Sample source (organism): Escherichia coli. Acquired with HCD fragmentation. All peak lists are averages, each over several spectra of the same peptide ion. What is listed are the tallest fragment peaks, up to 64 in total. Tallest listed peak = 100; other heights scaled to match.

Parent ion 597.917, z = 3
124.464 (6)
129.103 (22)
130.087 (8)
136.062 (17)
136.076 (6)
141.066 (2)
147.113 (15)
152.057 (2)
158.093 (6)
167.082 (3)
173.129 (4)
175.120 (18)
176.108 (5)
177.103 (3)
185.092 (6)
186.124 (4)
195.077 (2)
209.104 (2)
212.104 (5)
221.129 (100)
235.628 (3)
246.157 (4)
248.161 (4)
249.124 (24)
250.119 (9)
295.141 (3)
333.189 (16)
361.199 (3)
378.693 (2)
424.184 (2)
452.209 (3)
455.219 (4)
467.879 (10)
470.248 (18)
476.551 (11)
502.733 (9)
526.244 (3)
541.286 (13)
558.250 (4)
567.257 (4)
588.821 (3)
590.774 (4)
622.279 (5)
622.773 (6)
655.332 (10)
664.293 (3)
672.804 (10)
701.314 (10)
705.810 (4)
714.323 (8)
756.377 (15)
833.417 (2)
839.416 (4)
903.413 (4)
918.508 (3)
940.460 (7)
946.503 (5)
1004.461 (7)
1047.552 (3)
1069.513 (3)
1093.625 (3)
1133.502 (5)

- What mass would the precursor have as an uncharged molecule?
  Computed: 1790.729 Da. Method: (m/z − 1.00728) × 3.

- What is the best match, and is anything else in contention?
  {"TFTT(ph)QETM(ox)TNAHSAR": "strong", "TFT(ph)TQETM(ox)TNAHSAR": "very weak"}

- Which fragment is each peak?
  158.093: y1-NH3 | 175.120: y1 | 209.104: int AH | 221.129: a2 | 235.628: y4^2 | 246.157: y2 | 249.124: b2 | 333.189: y3 | 378.693: y7^2 | 452.209: y8^2 | 470.248: y4 | 502.733: y9^2 | 541.286: y5 | 558.250: y10-H2O^2 | 567.257: y10^2 | 622.279: y11-H2O^2 | 622.773: y11-NH3^2 | 655.332: y6 | 672.804: y12-H3PO4^2 | 756.377: y7 | 839.416: y8-CH4SO | 903.413: y8 | 940.460: y9-CH4SO | 1004.461: y9 | 1069.513: y10-CH4SO | 1133.502: y10

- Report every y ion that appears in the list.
  y1, y2, y3, y4, y5, y6, y7, y8, y9 and y10.

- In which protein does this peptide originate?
  Glucose-6-phosphate isomerase (pgi, P0A6T1), residues 209 to 223.

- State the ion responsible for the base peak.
  m/z 221.129 is a2: the first 2 residues (TF), charge 1+, minus CO.